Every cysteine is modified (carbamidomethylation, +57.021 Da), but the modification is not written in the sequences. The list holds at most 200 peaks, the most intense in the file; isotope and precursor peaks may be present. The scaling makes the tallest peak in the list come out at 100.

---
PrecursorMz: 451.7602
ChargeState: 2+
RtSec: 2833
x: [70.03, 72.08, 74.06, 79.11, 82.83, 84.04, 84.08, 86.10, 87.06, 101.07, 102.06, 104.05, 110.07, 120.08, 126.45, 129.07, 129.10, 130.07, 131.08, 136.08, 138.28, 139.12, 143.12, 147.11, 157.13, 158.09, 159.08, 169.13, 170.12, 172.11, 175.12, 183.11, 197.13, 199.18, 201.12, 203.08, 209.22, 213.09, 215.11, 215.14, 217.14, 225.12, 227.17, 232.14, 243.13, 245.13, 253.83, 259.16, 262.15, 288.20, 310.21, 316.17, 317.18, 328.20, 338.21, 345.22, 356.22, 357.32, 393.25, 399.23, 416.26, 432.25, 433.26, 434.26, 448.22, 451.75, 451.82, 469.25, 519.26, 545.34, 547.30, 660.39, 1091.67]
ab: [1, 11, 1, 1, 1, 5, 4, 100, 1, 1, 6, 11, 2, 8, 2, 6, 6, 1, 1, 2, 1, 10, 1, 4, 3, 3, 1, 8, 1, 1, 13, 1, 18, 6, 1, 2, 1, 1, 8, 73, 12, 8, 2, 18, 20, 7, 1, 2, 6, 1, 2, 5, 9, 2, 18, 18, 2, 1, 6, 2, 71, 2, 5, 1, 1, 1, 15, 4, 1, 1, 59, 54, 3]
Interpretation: EILMAIGR
Match confidence: 99%
Chemical formula: C39H71N11O11S; Theoretical neutral mass: 901.5055 Da; Share of listed intensity explained: 76%; Backbone bonds with an ion: 6 of 7; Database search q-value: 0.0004; From protein: Uncharacterized protein (SMACR_04973, A0A8S8ZAG3); Location: 207-214; Neutral mass: 901.506 Da; Residues whose order the peaks leave open: E1-I2
What each peak is: y1 175.12, y2 232.14, y3 345.22, y4 416.26, y5 547.30, y6 660.39, b2 243.13, b3 356.22, y1-NH3 158.09, y2-NH3 215.11, y3-NH3 328.20, b2-H2O 225.12, b3-H2O 338.21, b4-H2O 469.25, a1 102.06, a2 215.14, internal IL-CO 199.18, internal MA 203.08, internal LM-CO 217.14, internal IL 227.17, internal LM 245.13, internal LMA 316.17, Imm-E-H2O 84.04, Imm-L/I 86.10, Imm-M 104.05

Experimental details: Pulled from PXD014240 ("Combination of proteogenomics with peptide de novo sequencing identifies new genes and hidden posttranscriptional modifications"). Organism: Sordaria macrospora. Proteolytic enzyme: trypsin.